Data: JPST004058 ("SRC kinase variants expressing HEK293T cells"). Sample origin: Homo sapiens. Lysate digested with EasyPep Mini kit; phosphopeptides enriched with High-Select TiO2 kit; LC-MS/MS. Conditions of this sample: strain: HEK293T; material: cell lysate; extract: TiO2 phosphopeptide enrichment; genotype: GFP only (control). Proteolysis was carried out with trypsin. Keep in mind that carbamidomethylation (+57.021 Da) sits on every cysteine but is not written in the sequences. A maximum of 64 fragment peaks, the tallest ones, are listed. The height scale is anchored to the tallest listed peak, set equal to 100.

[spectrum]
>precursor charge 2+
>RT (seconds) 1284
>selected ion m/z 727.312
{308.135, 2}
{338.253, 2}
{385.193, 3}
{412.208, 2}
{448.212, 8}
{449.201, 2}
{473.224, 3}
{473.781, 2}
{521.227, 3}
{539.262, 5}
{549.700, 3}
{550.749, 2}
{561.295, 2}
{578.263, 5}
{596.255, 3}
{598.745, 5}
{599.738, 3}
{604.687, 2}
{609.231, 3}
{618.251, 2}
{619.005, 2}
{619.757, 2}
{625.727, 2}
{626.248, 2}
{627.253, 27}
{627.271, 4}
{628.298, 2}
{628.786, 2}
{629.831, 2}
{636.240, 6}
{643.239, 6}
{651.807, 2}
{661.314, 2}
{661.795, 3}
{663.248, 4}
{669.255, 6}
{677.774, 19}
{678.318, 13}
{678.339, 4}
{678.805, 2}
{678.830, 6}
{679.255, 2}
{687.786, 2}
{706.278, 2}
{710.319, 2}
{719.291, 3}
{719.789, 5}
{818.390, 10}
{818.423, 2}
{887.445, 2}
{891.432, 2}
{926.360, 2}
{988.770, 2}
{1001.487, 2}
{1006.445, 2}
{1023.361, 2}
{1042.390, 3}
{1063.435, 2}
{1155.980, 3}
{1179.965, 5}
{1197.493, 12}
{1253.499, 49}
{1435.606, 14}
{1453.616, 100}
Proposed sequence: VTGPGGS[Phospho]PCLGSER
Confidence in the match: very high, 99%
PTMs: phosphorylation on S7 | Elemental formula: C55H93N18O24PS | Bond coverage: 8 of 13 | Protein: Protein lin-28 homolog B (LIN28B, Q6ZN17)
What each peak is: 448.212 is y4, 561.295 is y5, 818.390 is y7, 1042.390 is y9, 598.745 is y11²⁺, 1253.499 is y12, 627.253 is y12²⁺, 677.774 is y13²⁺, 636.240 is b7, 1063.435 is b11, 578.263 is y12-H3PO4²⁺, 618.251 is y12-H2O²⁺, 628.786 is y13-H3PO4²⁺, 669.255 is y13-NH3²⁺, 678.318 is prec-H3PO4²⁺, 1453.616 is prec